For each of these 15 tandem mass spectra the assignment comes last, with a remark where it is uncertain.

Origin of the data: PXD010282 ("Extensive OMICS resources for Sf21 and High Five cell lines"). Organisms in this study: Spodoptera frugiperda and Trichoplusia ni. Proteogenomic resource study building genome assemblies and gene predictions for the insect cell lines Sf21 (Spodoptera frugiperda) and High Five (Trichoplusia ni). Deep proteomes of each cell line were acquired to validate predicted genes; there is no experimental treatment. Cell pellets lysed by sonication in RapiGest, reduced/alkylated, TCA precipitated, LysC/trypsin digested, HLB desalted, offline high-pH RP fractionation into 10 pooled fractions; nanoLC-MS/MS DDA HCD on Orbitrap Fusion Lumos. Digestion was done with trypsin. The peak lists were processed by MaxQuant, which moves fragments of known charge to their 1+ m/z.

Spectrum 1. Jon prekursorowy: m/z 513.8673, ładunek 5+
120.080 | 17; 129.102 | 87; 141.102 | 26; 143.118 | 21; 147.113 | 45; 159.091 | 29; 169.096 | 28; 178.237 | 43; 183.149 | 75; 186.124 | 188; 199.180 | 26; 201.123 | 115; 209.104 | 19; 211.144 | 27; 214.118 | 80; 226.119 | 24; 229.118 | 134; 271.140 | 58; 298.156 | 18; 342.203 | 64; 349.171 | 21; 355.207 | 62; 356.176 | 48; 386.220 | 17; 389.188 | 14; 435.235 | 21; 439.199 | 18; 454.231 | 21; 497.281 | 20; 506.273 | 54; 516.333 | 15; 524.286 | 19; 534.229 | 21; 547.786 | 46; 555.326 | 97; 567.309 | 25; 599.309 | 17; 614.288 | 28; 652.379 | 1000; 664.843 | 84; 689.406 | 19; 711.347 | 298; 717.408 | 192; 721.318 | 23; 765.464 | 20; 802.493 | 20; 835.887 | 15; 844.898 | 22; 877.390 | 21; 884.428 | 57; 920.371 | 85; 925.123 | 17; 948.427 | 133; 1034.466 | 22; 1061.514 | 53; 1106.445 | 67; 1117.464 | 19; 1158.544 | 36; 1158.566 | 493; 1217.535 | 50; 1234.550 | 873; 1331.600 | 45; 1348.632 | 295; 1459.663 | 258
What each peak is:
ion	m/z
y1+ +K	147.113
y3+ +HA	355.207
y5+ +SL	555.326
y6+ +P	652.379
y7+ +I	765.464
b3+ +KWA	386.220
b10+	1234.550
b11+ +P	1331.600
b12+ +Q	1459.663
y1-H2O+	129.102
y2-NH3+	201.123
b2-NH3+	298.156
b10-NH3+	1217.535
int IP-CO	183.149
int HA	209.104
int IP	211.144
int PQ	226.119
int LD	229.118
int LDL	342.203
int PSLH	435.235
int DPQL	454.231
int PSLHA	506.273
int FRDD	534.229
Imm-F	120.080
Imm-W	159.091
Proposed sequence: KWAEGEFRDDPQLDLIPSLHAK, highly likely, 90%
Precursor mass error: -0.9 ppm | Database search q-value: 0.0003

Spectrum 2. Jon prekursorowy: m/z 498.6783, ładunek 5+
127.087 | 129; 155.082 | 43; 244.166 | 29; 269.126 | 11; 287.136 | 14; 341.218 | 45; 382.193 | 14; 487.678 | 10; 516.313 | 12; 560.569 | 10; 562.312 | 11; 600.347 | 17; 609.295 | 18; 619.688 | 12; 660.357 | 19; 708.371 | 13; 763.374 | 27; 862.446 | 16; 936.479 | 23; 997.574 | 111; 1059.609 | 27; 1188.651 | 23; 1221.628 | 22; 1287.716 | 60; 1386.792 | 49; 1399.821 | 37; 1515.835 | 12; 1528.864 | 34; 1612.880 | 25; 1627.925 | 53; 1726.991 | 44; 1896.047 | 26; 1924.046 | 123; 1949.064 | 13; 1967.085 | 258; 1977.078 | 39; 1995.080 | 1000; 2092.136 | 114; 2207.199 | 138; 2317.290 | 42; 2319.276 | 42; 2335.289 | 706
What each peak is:
ion	m/z
y2+ +PK	244.166
y3+ +P	341.218
y13+	1399.821
y14+ +E	1528.864
y15+ +V	1627.925
y16+ +V	1726.991
y21+	2335.289
b2+ +GP	155.082
b7+	763.374
b7++	382.193
b8+ +V	862.446
y21-H2O+	2317.290
a2+	127.087
int PREPEV	708.371
Proposed sequence: GPPREPEVVEERPPLRAPAAPPK, highly likely, 90%
Precursor mass error: +0.0 ppm | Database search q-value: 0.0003

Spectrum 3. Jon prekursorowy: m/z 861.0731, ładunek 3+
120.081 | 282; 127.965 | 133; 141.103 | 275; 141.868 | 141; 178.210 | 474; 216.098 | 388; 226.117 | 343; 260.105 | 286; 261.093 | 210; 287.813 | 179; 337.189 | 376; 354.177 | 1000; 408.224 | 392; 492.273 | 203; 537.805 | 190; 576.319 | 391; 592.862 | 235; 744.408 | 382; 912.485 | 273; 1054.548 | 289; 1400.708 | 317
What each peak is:
ion	m/z
y6+	744.408
y7++ +A	408.224
y9++ +PA	492.273
Proposed sequence: VAMC(cam)GAGGGGGAGC(cam)ARHAPAADNLRAR, about even, 60%

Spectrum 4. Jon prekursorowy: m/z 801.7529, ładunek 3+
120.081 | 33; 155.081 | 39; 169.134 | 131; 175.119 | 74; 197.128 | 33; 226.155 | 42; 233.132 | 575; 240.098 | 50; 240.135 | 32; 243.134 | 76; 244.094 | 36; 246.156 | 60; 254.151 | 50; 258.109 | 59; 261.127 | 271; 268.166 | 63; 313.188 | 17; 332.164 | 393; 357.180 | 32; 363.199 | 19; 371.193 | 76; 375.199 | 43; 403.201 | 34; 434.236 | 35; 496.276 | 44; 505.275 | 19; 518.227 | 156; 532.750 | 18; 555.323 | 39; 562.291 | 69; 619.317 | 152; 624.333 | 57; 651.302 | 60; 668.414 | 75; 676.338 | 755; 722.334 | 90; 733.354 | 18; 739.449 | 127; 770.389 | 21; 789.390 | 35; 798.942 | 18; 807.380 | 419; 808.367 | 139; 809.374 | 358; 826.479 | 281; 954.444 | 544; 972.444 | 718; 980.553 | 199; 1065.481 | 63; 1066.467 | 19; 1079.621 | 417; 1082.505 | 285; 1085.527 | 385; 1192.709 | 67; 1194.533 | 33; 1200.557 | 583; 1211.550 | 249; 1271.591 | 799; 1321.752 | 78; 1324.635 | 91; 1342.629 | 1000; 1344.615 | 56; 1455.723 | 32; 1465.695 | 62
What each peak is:
ion	m/z
y1+ +R	175.119
y3+ +TS	363.199
y4+ +A	434.236
y5+ +A	505.275
y6+ +G	562.291
y7+ +G	619.317
y8+ +G	676.338
y9+ +M	807.380
y10+ +F	954.444
y11+ +Q	1082.505
y12+ +E	1211.550
y13+ +L	1324.635
y16++ +PGV	789.390
b5+	555.323
b6+ +L	668.414
b7+ +A	739.449
b8+ +S	826.479
b10+ +PG	980.553
b11+ +V	1079.621
b12+ +L	1192.709
b13+ +E	1321.752
b15++ +QF	798.942
y11-NH3+	1065.481
y11-H2O++	532.750
y12-NH3+	1194.533
int PGV	254.151
int QAL	313.188
int LEQ	371.193
int PGVLE	496.276
int PGVLEQ	624.333
Imm-F	120.081
Proposed sequence: KVQQALASPGVLEQFMGGGAATSR, almost certain, 98%
Precursor mass error: -0.3 ppm | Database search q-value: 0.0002

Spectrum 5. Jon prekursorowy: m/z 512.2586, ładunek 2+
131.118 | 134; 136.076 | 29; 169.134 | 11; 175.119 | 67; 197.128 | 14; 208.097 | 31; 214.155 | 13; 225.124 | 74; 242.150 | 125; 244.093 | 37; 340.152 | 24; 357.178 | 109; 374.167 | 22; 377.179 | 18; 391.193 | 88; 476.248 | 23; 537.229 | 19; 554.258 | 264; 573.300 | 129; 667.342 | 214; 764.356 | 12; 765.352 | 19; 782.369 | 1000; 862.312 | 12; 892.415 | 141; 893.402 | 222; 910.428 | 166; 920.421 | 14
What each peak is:
ion	m/z
y1+ +R	175.119
y3+ +SE	391.193
y4+ +Y	554.258
y5+ +I	667.342
y6+ +D	782.369
y7+ +Q	910.428
b2+ +LQ	242.150
b3+ +D	357.178
y3-NH3+	374.167
y4-NH3+	537.229
y6-H2O+	764.356
y7-H2O+	892.415
y7-NH3+	893.402
b2-NH3+	225.124
b3-NH3+	340.152
a2+	214.155
int QD	244.093
Imm-Y	136.076
Proposed sequence: LQDIYSER, almost certain, 99%
Precursor mass error: -0.6 ppm | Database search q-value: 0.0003

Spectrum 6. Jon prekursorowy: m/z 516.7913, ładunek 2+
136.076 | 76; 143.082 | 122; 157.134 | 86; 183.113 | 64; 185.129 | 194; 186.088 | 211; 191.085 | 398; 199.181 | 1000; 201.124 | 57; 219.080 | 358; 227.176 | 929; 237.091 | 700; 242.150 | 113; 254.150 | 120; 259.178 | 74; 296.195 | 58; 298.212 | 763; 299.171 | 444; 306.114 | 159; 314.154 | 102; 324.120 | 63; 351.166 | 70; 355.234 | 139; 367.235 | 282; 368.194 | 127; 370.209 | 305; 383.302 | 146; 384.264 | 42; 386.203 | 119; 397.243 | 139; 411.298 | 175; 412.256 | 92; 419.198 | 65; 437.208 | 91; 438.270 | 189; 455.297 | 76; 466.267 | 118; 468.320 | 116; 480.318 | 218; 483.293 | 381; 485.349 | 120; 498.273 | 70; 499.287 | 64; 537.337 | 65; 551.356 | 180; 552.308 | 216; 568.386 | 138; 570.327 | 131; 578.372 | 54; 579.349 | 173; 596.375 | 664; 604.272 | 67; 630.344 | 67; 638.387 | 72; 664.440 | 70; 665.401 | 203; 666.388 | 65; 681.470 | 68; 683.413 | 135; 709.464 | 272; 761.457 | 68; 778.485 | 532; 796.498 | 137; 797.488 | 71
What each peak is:
ion	m/z
y2+ +MS	237.091
y3+ +S	324.120
y4+ +L	437.208
b2+ +LL	227.176
b3+ +A	298.212
b4+ +L	411.298
b5+ +G	468.320
b6+ +Q	596.375
b7+ +L	709.464
b8+ +S	796.498
y2-H2O+	219.080
y3-H2O+	306.114
y4-H2O+	419.198
y6-H2O+	604.272
b6-H2O+	578.372
b6-NH3+	579.349
b8-H2O+	778.485
a2+	199.181
a4+	383.302
a6+	568.386
a7+	681.470
int LA-CO	157.134
int LS-H2O	183.113
int LA	185.129
int GQ	186.088
int LS	201.124
int QL	242.150
int LGQ	299.171
int LALG	355.234
int ALGQ	370.209
int GQLS	386.203
int LGQL	412.256
Proposed sequence: LLALGQLSMS, almost certain, 99%
Precursor mass error: -0.5 ppm | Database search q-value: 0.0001

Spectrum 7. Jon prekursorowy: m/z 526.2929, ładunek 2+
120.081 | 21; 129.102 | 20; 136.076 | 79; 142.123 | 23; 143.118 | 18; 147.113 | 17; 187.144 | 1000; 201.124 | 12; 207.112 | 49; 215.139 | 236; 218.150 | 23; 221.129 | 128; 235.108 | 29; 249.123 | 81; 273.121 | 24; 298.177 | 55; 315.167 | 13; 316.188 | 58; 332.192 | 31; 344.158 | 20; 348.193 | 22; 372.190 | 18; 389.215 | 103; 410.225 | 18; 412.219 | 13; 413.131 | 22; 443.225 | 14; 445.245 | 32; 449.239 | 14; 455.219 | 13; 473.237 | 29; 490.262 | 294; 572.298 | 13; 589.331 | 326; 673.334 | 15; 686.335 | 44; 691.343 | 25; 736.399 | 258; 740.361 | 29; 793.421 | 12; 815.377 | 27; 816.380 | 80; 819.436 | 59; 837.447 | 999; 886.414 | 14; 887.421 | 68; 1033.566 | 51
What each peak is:
ion	m/z
y1+ +K	147.113
y2+ +A	218.150
y3+ +N	332.192
y4+ +G	389.215
y5+ +T	490.262
y6+ +V	589.331
y7+ +F	736.399
y8+ +T	837.447
b2+ +TI	215.139
b3+ +T	316.188
y1-H2O+	129.102
y2-NH3+	201.124
y3-NH3+	315.167
y4-NH3+	372.190
y5-NH3+	473.237
y8-H2O+	819.436
y8-H2O++	410.225
b3-H2O+	298.177
b4-H2O+	445.245
a2+	187.144
int TF-CO	221.129
int TF	249.123
int TGN	273.121
int TGNA	344.158
int TFV	348.193
int TFVT	449.239
Imm-F	120.081
Proposed sequence: TITFVTGNAK, almost certain, 99%
Precursor mass error: +0.3 ppm | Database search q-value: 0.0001

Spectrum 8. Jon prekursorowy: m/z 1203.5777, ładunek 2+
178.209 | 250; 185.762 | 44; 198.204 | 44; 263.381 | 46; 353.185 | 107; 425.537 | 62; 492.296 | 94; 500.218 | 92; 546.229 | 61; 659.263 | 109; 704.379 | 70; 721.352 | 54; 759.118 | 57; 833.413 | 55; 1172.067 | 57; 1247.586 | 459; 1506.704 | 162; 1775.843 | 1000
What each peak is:
ion	m/z
y4+	492.296
y7+ +EPD	833.413
y11+	1247.586
y14+ +TSA	1506.704
y17+ +PTA	1775.843
b4-H2O+	353.185
b5-H2O+	500.218
Proposed sequence: EAGLM(ox)LPTATSAPTTDEPDFVAR, highly likely, 90%
Precursor mass error: -0.5 ppm | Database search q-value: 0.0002

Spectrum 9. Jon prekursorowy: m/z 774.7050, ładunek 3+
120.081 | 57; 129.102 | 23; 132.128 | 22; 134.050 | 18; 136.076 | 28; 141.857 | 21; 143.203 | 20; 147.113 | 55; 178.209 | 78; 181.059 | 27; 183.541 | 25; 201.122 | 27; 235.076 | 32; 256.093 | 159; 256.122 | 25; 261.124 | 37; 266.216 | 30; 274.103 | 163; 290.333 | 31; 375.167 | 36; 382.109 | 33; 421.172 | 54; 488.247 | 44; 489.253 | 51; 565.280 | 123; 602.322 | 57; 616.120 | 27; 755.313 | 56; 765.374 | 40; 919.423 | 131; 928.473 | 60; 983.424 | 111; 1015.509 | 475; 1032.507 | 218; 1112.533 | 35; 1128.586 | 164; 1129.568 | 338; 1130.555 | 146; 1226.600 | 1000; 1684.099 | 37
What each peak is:
ion	m/z
y1+ +K	147.113
y8+	919.423
y9+ +L	1032.507
y10+ +P	1129.568
y10++	565.280
y11+ +P	1226.600
b2+ +SM(ox)	235.076
b3+ +M(ox)	382.109
b6+ +PYL	755.313
b8+ +LD	983.424
y1-H2O+	129.102
y10-NH3+	1112.533
int TV	201.122
int PY	261.124
int PYLLD	602.322
Imm-Y	136.076
Proposed sequence: SM(ox)M(ox)PYLLDLPPLDNNDNTVK, highly likely, 90%
Precursor mass error: +0.5 ppm | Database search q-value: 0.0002

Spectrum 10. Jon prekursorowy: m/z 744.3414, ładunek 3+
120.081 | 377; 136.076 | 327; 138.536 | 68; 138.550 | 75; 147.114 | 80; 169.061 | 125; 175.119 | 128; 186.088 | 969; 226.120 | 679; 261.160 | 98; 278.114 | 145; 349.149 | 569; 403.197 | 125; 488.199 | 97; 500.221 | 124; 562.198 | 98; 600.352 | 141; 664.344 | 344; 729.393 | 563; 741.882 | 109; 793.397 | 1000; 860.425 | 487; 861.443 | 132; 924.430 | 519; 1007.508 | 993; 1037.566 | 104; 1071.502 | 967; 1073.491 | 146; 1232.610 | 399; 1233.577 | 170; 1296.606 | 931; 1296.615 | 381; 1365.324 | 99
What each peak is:
ion	m/z
y1+ +R	175.119
y5+	664.344
y6+ +E	793.397
y7+ +M	924.430
y8+ +F	1071.502
y10+ +PQ	1296.606
b2+ +AN	186.088
b3+ +Y	349.149
y5-CH4SO+	600.352
y6-CH4SO+	729.393
y7-CH4SO+	860.425
y10-CH4SO+	1232.610
b2-NH3+	169.061
int PQ	226.120
int NY	278.114
Imm-F	120.081
Imm-Y	136.076
Proposed sequence: ANYVDVSGEPQFMETM(ox)QLR, highly likely, 90%
Precursor mass error: -0.5 ppm | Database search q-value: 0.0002

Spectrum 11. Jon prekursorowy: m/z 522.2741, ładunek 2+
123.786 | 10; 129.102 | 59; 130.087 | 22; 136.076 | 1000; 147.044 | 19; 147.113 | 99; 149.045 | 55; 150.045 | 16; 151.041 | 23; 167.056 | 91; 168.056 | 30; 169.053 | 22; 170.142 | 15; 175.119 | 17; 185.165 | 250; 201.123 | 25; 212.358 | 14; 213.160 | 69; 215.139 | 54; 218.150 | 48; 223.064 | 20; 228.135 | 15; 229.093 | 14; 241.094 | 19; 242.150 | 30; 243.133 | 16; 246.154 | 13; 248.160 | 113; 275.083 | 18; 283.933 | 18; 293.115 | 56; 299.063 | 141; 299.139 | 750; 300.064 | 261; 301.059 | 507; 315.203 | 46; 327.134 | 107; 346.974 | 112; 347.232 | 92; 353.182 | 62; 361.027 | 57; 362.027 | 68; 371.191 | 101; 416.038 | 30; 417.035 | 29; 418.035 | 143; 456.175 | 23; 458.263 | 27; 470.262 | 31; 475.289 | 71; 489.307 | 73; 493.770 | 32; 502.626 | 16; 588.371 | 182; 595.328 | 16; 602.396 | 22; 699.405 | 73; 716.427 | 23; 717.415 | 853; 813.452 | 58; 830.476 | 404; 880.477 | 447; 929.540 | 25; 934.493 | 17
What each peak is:
ion	m/z
y1+ +K	147.113
y2+ +T	248.160
y3+ +V	347.232
y4+ +Q	475.289
y5+ +L	588.371
y6+ +E	717.415
y7+ +Y	880.477
b2+ +YY	327.134
b3+ +E	456.175
y1-H2O+	129.102
y1-NH3+	130.087
y4-NH3+	458.263
y6-H2O+	699.405
a2+	299.139
int VT	201.123
int EL-CO	215.139
int QV	228.135
int LQ	242.150
int EL	243.133
int YE	293.115
int ELQ-H2O	353.182
int ELQ	371.191
int ELQV	470.262
Imm-Y	136.076
Proposed sequence: YYELQVTK, almost certain, 99%
Precursor mass error: +0.1 ppm | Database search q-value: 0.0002

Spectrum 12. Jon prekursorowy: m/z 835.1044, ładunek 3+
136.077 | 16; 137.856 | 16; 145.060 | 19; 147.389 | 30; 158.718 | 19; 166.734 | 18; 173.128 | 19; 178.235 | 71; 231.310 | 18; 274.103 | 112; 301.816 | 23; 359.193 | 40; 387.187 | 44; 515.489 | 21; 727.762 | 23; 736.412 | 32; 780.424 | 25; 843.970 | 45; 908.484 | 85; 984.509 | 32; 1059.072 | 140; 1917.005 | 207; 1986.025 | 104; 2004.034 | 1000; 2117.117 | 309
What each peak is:
ion	m/z
y13++	736.412
y15++ +QS	843.970
y16++ +E	908.484
y17+ +T	1917.005
y18+ +S	2004.034
y19+ +L	2117.117
y19++	1059.072
b2+ +SG	145.060
b3+ +E	274.103
b4+ +L	387.187
y18-H2O+	1986.025
a4+	359.193
Proposed sequence: SGELLSTEQSATAESVLLEQVRR, highly likely, 90%
Precursor mass error: -0.5 ppm | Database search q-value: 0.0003

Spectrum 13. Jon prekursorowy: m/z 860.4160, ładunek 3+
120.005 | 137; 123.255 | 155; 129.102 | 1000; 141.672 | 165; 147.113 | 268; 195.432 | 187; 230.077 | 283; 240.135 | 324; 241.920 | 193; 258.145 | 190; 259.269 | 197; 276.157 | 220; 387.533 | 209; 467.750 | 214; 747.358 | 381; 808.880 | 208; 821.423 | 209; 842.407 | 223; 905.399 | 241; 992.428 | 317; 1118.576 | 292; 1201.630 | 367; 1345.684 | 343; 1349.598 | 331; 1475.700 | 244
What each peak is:
ion	m/z
y1+ +K	147.113
y2+ +E	276.157
y6+	747.358
y11+	1345.684
b8+	905.399
b9+ +S	992.428
b12+ +IED	1349.598
y1-H2O+	129.102
y2-H2O+	258.145
Proposed sequence: KNDFDGDLSIEDIEKIENEVEK, highly likely, 90%
Precursor mass error: -0.9 ppm | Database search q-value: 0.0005

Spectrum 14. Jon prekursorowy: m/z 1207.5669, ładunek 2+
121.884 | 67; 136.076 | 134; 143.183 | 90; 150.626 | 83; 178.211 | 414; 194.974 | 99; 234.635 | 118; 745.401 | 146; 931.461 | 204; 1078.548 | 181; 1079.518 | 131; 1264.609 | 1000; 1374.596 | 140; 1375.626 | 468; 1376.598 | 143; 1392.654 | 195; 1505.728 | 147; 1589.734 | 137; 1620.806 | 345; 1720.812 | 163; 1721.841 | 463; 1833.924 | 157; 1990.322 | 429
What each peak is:
ion	m/z
y6+	745.401
y8+ +GE	931.461
y9+ +F	1078.548
y11+ +GE	1264.609
y12+ +Q	1392.654
y13+ +I	1505.728
y15+ +TN	1720.812
y16+ +L	1833.924
y12-NH3+	1375.626
Imm-Y	136.076
Proposed sequence: GSDSAYLTNIQGEFGEHQSFVK, highly likely, 90%
Precursor mass error: +0.3 ppm | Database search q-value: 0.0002

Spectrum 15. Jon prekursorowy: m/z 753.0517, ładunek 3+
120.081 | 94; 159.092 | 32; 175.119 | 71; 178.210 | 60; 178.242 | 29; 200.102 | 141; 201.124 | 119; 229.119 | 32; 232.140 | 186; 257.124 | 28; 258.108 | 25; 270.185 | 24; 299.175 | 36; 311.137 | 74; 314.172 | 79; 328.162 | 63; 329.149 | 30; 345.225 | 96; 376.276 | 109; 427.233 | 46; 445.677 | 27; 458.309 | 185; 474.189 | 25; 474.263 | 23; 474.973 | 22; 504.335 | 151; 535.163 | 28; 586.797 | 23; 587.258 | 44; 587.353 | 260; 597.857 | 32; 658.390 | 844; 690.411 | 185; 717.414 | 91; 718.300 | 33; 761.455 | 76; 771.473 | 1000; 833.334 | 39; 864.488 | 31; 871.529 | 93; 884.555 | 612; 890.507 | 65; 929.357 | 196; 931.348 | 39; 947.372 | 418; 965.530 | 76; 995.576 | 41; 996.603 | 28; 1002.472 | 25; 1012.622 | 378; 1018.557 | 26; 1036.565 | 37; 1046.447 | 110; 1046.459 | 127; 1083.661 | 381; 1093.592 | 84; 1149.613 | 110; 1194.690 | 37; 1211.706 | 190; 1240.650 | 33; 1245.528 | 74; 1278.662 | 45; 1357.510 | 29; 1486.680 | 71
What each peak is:
ion	m/z
y1+ +R	175.119
y2+ +G	232.140
y3+ +L	345.225
y4+ +L	458.309
y5+ +E	587.353
y6+ +A	658.390
y7+ +L	771.473
y8+ +L	884.555
y9+ +Q	1012.622
y10+ +A	1083.661
y11+ +Q	1211.706
b3+ +VAQ	299.175
b4+ +Q	427.233
b5+ +C(cam)	587.258
b6+ +M	718.300
b7+ +D	833.334
b9+ +GG	947.372
b10+ +V	1046.447
b12+ +QA	1245.528
b14+ +QL	1486.680
y9-NH3+	995.576
y11-NH3+	1194.690
y11-NH3++	597.857
b9-H2O+	929.357
int AQ	200.102
int QQ	257.124
int LAE	314.172
int AQQ	328.162
int DGGV	329.149
int QC(cam)MD	535.163
Proposed sequence: VAQQC(cam)MDGGVQAQLLAELLGR, almost certain, 99%
Precursor mass error: -1.0 ppm | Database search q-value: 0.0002